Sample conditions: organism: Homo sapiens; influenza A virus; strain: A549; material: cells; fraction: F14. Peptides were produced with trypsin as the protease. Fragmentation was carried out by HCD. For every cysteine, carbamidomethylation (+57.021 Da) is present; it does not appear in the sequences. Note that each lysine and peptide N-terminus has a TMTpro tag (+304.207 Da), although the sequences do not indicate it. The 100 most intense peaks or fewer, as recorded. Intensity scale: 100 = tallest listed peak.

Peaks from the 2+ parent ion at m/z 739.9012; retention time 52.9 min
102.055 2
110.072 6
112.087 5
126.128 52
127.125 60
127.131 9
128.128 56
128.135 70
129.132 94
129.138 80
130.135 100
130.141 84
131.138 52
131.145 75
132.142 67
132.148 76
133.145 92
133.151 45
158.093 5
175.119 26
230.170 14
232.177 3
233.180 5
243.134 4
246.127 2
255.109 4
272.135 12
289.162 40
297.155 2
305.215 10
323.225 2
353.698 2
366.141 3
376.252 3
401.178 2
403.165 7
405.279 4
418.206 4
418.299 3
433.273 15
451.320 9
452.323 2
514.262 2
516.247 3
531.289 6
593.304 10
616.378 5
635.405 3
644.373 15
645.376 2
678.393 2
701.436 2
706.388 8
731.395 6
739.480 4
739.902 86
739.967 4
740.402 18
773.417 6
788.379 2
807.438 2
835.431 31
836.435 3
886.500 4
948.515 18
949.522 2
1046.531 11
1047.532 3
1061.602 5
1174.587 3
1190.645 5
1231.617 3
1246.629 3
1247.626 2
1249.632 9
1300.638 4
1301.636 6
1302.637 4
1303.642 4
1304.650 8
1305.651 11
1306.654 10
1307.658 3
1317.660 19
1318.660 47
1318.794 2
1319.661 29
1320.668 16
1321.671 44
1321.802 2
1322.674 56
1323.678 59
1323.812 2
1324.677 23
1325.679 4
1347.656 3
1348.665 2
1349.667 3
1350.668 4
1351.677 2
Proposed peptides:
  QCIEIIENR (prob. 0.99)
Mods: only the fixed ones | Elemental formula: C56[13C]7H108N16[15N]2O20S | Mass error: -0.3 ppm | Intensity explained: 75% | Cleavages seen: 8 of 8 | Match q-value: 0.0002 | Protein: GA-binding protein subunit beta-1 (GABPB1, Q06547) | Neutral mass: 1477.788 Da | Order not fixed by the main ion series: none
Fragment ions: imm(E) 102.055; imm(R-NH3) 112.087; tag reporter 126.128; tag reporter 127.125; tag reporter 127.131; tag reporter 128.128; tag reporter 128.135; tag reporter 129.132; tag reporter 129.138; tag reporter 130.135; tag reporter 130.141; tag reporter 131.138; tag reporter 131.145; tag reporter 132.142; tag reporter 132.148; tag reporter 133.145; tag reporter 133.151; y1-NH3+ 158.093; y1+ 175.119; y2-NH3+ 272.135; y2+ 289.162; whole tag 305.215; y3-NH3+ 401.178; int CIE 403.165; a1+ 405.279; y3+ 418.206; b1+ 433.273; y4-NH3+ 514.262; int CIEI 516.247; y4+ 531.289; b2+ 593.304; y5+ 644.373; y5+ iso1 645.376; a3+ 678.393; b3+ 706.388; precursor-NH3++ 731.395; precursor++ 739.902; precursor++ iso1 740.402; y6+ 773.417; a4+ 807.438; b4+ 835.431; b4+ iso1 836.435; y7+ 886.500; b5+ 948.515; b5+ iso1 949.522; y8+ 1046.531; y8+ iso1 1047.532; b6+ 1061.602; b7+ 1190.645